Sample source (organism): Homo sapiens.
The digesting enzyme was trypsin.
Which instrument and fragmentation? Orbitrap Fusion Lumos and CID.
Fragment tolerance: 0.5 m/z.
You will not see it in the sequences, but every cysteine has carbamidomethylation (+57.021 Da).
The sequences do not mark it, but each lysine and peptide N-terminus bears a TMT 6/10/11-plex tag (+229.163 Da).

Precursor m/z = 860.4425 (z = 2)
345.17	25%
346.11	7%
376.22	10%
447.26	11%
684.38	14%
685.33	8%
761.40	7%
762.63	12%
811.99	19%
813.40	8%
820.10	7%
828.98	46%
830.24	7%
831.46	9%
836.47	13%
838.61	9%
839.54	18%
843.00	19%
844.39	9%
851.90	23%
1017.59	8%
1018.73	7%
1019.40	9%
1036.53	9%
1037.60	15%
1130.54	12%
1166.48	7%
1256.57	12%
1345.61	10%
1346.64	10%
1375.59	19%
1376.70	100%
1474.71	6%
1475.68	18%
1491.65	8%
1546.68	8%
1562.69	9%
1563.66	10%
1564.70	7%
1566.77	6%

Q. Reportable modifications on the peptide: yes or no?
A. Nope.

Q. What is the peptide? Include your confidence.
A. DPLEQFGISEEAR
Conf.: firm

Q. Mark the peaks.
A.
345.17 → b1
1375.59 → y12
684.38 → b4
1346.64 → b10 isotope
1345.61 → b10
1036.53 → y9
1019.40 → y9-NH3
685.33 → b4 isotope
761.40 → y7
1474.71 → b11

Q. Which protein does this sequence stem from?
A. Pleckstrin homology domain-containing family J member 1 (PLEKHJ1, Q9NW61), residues 129 to 141.